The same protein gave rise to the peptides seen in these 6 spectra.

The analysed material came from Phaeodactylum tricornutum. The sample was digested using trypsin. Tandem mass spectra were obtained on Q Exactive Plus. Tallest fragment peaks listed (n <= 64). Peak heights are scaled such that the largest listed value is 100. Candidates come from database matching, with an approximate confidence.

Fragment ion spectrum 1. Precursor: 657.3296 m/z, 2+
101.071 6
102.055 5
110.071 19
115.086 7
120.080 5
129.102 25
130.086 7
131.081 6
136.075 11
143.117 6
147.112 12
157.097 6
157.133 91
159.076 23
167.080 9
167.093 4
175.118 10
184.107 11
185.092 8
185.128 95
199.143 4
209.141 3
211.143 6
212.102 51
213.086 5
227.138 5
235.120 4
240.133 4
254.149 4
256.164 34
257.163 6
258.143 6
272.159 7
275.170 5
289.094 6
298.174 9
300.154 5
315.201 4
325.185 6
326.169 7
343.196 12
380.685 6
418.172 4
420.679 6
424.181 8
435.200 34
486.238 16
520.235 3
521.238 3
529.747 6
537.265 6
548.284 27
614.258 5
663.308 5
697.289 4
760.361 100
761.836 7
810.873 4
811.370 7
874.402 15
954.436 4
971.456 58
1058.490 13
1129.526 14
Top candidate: ALASPNPDIC[+57.0215]QK (confident)
Ion assignments:
147.112,y1
275.170,y2
435.200,y3
548.284,y4
663.308,y5
760.361,y6
380.685,y6^2+
874.402,y7
971.456,y8
1058.490,y9
529.747,y9^2+
1129.526,y10
185.128,b2
256.164,b3
343.196,b4
129.102,y1-18
130.086,y1-17
258.143,y2-17
418.172,y3-17
954.436,y8-17
521.238,y9-17^2+
325.185,b4-18
537.265,b6-17
157.133,a2
315.201,a4
131.081,int(AS-28)
157.097,int(SP-28)
159.076,int(AS)
167.080,int(SP-18)
184.107,int(PN-28)
185.092,int(SP)
212.102,int(PN)
213.086,int(PD)
254.149,int(LAS-18)
272.159,int(LAS)
289.094,int(C[+57.0215]Q)
326.169,int(PDI)
424.181,int(PNPD)
614.258,int(PDIC[+57.0215]Q)
697.289,int(PNPDIC[+57.0215])
101.071,Q immonium

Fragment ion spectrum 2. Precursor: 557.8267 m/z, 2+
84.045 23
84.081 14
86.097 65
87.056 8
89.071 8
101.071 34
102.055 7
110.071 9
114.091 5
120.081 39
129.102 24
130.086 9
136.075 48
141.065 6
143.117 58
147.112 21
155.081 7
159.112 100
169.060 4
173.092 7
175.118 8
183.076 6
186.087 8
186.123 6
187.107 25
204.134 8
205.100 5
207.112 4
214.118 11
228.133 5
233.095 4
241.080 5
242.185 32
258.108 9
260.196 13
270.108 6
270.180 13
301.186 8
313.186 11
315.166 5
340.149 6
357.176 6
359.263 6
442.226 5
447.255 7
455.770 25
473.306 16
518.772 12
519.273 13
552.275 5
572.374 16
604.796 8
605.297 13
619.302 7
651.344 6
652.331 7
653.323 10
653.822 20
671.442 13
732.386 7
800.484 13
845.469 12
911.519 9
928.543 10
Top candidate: SVQEVVNVLK (confident)
Ion assignments:
147.112,y1
260.196,y2
359.263,y3
473.306,y4
572.374,y5
671.442,y6
800.484,y7
928.543,y8
187.107,b2
315.166,b3
129.102,y1-18
130.086,y1-17
242.185,y2-18
911.519,y8-17
455.770,y8-18^2+
159.112,a2
313.186,int(VVN)
357.176,int(VQE)
442.226,int(EVVN)
84.045,E-18 immonium
84.081,K-17 immonium
86.097,L/I immonium
87.056,N immonium
101.071,Q immonium
102.055,E immonium

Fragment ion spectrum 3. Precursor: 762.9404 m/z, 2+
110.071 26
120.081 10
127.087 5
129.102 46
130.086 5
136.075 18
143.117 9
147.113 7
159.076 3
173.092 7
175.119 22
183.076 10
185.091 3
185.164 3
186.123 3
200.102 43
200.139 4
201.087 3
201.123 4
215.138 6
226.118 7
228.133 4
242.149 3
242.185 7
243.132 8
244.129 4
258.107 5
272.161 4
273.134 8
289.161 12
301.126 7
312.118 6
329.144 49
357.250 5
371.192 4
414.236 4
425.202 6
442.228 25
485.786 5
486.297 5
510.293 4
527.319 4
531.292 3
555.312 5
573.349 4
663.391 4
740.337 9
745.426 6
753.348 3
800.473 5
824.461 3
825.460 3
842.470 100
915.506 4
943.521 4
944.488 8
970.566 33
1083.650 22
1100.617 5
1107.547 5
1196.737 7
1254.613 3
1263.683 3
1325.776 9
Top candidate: AQELLKPTLLEGGR (confident)
Ion assignments:
175.119,y1
289.161,y3
531.292,y5
745.426,y7
842.470,y8
970.566,y9
485.786,y9^2+
1083.650,y10
1196.737,y11
1325.776,y12
663.391,y12^2+
200.102,b2
329.144,b3
442.228,b4
555.312,b5
824.461,y8-18
183.076,b2-17
312.118,b3-17
425.202,b4-17
414.236,a4
527.319,a5
215.138,int(TL)
242.185,int(LK)
243.132,int(EL)
258.107,int(QE)
371.192,int(QEL)
Probably co-isolated: TAVFYGGVNVTQNR, 2+, precursor 763.39. Ions: b2 173.092, b3 272.161, y9 944.488, y10 1107.547, y11 1254.613

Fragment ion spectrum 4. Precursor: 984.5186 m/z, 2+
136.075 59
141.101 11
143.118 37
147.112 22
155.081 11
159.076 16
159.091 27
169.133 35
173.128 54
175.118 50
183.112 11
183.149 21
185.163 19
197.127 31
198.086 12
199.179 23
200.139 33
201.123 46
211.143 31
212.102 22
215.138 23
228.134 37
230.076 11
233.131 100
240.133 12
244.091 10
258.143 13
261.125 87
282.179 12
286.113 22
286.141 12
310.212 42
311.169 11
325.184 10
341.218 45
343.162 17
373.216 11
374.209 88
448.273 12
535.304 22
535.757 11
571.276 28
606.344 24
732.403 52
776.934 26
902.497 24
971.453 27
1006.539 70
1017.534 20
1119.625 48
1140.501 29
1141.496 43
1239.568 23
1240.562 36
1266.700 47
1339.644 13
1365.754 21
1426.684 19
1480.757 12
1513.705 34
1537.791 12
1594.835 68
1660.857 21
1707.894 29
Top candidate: M[+15.9949]LIGGDVFLGETLASSLTK (confident)
Ion assignments:
147.112,y1
448.273,y4
535.304,y5
606.344,y6
1006.539,y10
1119.625,y11
1266.700,y12
1365.754,y13
1480.757,y14
1537.791,y15
1594.835,y16
1707.894,y17
261.125,b2
374.209,b3
902.497,y18-17^2+
197.127,b2-64
310.212,b3-64
233.131,a2
228.134,int(IGG)
230.076,int(GGD)
341.218,int(LIGG)
343.162,int(IGGD)

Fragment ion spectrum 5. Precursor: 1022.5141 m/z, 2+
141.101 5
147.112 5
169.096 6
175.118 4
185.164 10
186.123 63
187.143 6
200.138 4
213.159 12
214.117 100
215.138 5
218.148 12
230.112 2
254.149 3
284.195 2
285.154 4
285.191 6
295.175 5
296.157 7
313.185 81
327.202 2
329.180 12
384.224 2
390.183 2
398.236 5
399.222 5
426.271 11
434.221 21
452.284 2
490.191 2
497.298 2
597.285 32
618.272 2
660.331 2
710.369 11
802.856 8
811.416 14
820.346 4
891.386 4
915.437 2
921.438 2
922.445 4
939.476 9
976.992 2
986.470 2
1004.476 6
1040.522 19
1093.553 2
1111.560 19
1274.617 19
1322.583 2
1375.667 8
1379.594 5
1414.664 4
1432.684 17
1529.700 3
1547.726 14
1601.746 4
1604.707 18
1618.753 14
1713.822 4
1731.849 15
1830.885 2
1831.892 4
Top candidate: NVVLADGTYATQTIYSEAK (confident)
Ion assignments:
147.112,y1
218.148,y2
434.221,y4
597.285,y5
710.369,y6
811.416,y7
939.476,y8
1040.522,y9
1111.560,y10
1274.617,y11
1375.667,y12
1432.684,y13
1547.726,y14
1618.753,y15
1731.849,y16
1830.885,y17
214.117,b2
313.185,b3
426.271,b4
497.298,b5
200.138,y2-18
329.180,y3-18
922.445,y8-17
1093.553,y10-18
1414.664,y13-18
1529.700,y14-18
1601.746,y15-17
1713.822,y16-18
295.175,b3-18
296.157,b3-17
186.123,a2
285.191,a3
185.164,int(VL-28)
187.143,int(TI-28)
213.159,int(VL)
215.138,int(TI)
230.112,int(TQ)
284.195,int(VLA)
399.222,int(VLAD)
1831.892,y17 M+1

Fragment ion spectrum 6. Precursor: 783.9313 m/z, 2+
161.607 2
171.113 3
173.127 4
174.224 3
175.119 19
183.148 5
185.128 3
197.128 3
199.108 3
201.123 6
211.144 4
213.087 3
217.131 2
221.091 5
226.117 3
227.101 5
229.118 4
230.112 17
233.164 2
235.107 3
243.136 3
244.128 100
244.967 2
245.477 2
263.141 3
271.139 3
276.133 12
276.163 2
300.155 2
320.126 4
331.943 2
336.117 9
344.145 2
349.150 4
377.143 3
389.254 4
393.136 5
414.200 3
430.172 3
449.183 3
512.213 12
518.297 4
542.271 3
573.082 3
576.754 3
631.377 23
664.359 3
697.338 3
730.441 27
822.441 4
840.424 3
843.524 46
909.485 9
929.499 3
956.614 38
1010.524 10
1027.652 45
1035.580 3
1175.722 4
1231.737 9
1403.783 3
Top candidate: YGDGFALLVLELTR (confident)
Ion assignments:
175.119,y1
276.163,y2
389.254,y3
518.297,y4
631.377,y5
730.441,y6
843.524,y7
956.614,y8
1027.652,y9
1231.737,y11
1403.783,y13
221.091,b2
336.117,b3
393.136,b4
185.128,int(AL)
276.133,int(GFA)
377.143,int(GDGF)

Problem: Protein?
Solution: Coatomer subunit beta (COPbeta, B7FZV8).

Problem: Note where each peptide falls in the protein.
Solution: YGDGFALLVLELTR (242-255), ALASPNPDICQK (349-360), SVQEVVNVLK (373-382), NVVLADGTYATQTIYSEAK (536-554), MLIGGDVFLGETLASSLTK (567-585), AQELLKPTLLEGGR (649-662).

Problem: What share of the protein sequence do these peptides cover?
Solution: Coverage: 88 of 978 residues, 9%.